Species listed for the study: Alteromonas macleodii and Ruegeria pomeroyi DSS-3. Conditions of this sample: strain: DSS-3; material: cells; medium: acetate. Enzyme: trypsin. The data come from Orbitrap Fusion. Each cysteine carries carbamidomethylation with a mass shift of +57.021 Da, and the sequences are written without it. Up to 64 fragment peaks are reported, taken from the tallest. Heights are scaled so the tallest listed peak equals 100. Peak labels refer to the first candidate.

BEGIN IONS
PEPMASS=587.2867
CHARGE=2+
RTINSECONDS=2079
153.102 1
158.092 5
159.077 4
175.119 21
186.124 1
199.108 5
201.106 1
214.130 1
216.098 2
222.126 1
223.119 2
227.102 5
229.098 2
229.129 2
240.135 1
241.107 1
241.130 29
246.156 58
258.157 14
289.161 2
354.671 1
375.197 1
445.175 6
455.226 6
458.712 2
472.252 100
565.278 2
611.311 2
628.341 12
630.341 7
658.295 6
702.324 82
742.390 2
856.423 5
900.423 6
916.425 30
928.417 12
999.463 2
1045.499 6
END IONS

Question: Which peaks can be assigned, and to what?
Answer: y1 (175.119); y2 (246.156); y3 (375.197); y4 (472.252); y8 (916.425); y8²⁺ (458.712); b2 (258.157); b6 (702.324); b8 (928.417); b9 (999.463); y1-NH3 (158.092); y2-NH3 (229.129); y4-NH3 (455.226); b2-NH3 (241.130); a8 (900.423); int PE-CO (199.108); int PE (227.102); int PMTD (445.175)

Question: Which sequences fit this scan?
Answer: TRPMTDPEAR, probability 99%